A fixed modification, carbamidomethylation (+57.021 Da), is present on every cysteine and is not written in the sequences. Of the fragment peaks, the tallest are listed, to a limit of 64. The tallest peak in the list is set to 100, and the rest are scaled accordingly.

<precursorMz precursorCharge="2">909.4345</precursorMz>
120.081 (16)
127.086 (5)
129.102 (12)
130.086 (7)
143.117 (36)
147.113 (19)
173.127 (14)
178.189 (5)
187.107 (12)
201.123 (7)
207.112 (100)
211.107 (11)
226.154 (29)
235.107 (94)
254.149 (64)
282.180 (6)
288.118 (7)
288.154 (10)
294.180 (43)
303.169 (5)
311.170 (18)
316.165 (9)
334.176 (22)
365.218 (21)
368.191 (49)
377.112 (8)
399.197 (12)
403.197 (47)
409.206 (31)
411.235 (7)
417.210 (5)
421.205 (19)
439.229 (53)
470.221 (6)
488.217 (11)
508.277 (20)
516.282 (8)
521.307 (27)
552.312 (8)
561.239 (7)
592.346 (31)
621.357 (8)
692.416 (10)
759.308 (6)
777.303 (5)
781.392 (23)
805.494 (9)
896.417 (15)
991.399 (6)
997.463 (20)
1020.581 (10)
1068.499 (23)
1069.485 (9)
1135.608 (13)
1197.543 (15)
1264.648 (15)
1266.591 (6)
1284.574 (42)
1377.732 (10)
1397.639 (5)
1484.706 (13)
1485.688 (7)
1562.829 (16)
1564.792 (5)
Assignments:
* 147.113 = y1 +K
* 294.180 = y2 +F
* 409.206 = y3 +D
* 508.277 = y4 +V
* 621.357 = y5 +L
* 781.392 = y6 +C
* 896.417 = y7 +D
* 997.463 = y8 +T
* 1068.499 = y9 +A
* 1197.543 = y10 +E
* 1284.574 = y11 +S
* 1484.706 = y13 +SI
* 235.107 = b2 +SF
* 334.176 = b3 +V
* 421.205 = b4 +S
* 129.102 = y1-H2O
* 130.086 = y1-NH3
* 316.165 = b3-H2O
* 403.197 = b4-H2O
* 516.282 = b5-H2O
* 207.112 = a2
* 173.127 = SI-CO internal
* 187.107 = VS internal
* 201.123 = SI internal
* 288.118 = SEA internal
* 288.154 = SIS internal
* 377.112 = TDC internal
* 488.217 = DCLV internal
* 120.081 = imm(F)
Interpretation: SFVSISEATDCLVDFK
Probability correct: 99%
Alternative assignments: none close
Mass error: -0.5 ppm
Intensity explained: 55%
Cleavages seen: 14 of 15
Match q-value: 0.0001

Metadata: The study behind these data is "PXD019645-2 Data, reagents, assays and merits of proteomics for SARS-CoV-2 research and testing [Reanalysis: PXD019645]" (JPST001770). Peptides were generated by digestion with trypsin. Source instrument: Orbitrap Fusion Lumos.